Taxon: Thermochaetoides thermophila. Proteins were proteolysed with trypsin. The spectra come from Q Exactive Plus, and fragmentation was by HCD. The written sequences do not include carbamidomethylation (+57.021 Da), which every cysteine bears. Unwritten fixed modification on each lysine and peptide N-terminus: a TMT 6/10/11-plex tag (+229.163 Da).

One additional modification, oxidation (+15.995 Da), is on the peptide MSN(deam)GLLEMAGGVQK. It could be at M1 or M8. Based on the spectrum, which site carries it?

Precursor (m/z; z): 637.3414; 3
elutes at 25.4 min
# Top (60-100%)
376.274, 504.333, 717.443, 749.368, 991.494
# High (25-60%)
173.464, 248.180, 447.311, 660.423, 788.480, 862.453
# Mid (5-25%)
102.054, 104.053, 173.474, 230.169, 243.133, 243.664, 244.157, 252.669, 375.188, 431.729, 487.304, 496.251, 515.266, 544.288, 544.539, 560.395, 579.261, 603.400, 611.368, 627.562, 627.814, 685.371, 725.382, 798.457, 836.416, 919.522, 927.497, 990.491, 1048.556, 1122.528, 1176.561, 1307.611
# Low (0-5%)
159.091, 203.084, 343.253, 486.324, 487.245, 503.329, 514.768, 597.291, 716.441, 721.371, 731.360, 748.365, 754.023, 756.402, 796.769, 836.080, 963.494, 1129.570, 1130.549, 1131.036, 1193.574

On the basis of b(5) at 749.368, b(6) at 862.453 and b(7) at 991.494, the site that fits is M1, not M8. M(ox)SN(deam)GLLEMAGGVQK, with M1 as the site.

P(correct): 98%
Peak labels: 102.05 -> immonium E, 104.05 -> immonium M, 203.08 -> int(MA), 230.17 -> tag ion, 243.13 -> int(LE), 244.16 -> y(2)-NH3(2+), 252.67 -> y(2)(2+), 376.27 -> y(1), 486.32 -> y(2)-H2O, 487.30 -> y(2)-NH3, 504.33 -> y(2), 515.27 -> b(3)-CH4SO, 579.26 -> b(3), 603.40 -> y(3), 660.42 -> y(4), 685.37 -> b(5)-CH4SO, 717.44 -> y(5), 721.37 -> a(5), 731.36 -> b(5)-H2O, 749.37 -> b(5), 788.48 -> y(6), 798.46 -> b(6)-CH4SO, 862.45 -> b(6), 919.52 -> y(7), 927.50 -> b(7)-CH4SO, 963.49 -> a(7), 991.49 -> b(7), 1048.56 -> y(8), 1122.53 -> b(8), 1129.57 -> b(9)-CH4SO, 1193.57 -> b(9), 1307.61 -> b(11)